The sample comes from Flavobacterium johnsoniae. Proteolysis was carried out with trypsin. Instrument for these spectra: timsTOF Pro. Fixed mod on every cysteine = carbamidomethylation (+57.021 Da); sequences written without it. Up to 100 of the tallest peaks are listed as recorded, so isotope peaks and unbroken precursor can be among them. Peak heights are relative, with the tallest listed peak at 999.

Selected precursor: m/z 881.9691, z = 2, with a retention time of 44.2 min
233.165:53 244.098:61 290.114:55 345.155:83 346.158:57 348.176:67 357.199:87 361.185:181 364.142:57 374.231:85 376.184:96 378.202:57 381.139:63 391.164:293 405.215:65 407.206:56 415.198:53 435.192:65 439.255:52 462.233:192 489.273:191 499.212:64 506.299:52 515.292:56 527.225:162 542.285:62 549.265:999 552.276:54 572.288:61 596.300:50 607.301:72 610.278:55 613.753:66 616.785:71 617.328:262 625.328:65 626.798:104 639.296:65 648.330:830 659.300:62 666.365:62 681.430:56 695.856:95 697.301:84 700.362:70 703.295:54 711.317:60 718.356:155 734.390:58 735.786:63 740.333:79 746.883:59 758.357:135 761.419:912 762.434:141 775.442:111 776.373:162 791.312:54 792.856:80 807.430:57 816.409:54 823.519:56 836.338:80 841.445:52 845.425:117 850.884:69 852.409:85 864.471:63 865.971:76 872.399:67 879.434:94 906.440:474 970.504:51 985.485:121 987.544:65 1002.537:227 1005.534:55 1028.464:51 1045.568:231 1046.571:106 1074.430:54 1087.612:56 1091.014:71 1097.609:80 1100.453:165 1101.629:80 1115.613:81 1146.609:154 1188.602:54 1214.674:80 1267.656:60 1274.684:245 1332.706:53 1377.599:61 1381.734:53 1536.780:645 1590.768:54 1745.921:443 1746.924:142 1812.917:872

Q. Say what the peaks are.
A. 361.185 is y3 +GER; 462.233 is y4 +T; 549.265 is y5 +S; 648.330 is y6 +V; 761.419 is y7 +I; 1045.568 is y10 +GNL; 1146.609 is y11 +T; 1274.684 is y12 +Q; 1536.780 is y14 +FD; 489.273 is b4; 617.328 is b5 +Q; 1002.537 is b9; 1115.613 is b10 +I; 1214.674 is b11 +V; 700.362 is b6-18; 985.485 is b9-17; 1097.609 is b10-18; 1087.612 is a10; 391.164 is int. FDQ; 1046.571 is y10 isotope

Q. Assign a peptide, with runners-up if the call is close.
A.
- ILFDQTGNLIVSTGER | 99%